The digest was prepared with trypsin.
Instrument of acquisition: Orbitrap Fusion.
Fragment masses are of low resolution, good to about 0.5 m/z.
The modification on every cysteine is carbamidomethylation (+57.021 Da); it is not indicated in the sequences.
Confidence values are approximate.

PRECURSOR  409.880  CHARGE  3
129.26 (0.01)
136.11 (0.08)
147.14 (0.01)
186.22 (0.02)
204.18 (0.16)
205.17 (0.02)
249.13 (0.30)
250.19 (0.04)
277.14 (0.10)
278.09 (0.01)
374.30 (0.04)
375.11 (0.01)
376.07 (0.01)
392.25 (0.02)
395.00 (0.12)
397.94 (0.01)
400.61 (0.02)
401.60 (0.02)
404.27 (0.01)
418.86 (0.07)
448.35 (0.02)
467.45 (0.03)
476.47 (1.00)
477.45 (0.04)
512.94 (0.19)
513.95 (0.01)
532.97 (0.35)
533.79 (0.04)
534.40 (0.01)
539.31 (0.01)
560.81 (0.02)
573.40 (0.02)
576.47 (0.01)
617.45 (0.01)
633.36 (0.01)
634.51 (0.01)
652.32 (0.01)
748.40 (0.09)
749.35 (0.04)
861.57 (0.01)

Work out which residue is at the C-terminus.
Lysine (K)

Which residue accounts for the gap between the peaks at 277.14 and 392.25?
Observed difference: 115.11. Matching residue: aspartate (D). Residue mass: 115.03.

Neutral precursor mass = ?
1226.618 Da; that is (m/z − 1.00728) times 3.

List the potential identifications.
YIDFLKEDGK
P(correct): 99%

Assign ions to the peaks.
y2 +GK = 204.18; y4 +ED = 448.35; y7++ +FLK = 418.86; y8++ +D = 476.47; y9++ +I = 532.97; b2 +YI = 277.14; b3 +D = 392.25; b8++ = 512.94; y8-H2O++ = 467.45; b3-H2O = 374.30; a2 = 249.13; imm. Y = 136.11; b3-H2O 13C = 375.11

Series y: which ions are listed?
y2, y4, y7, y8 and y9.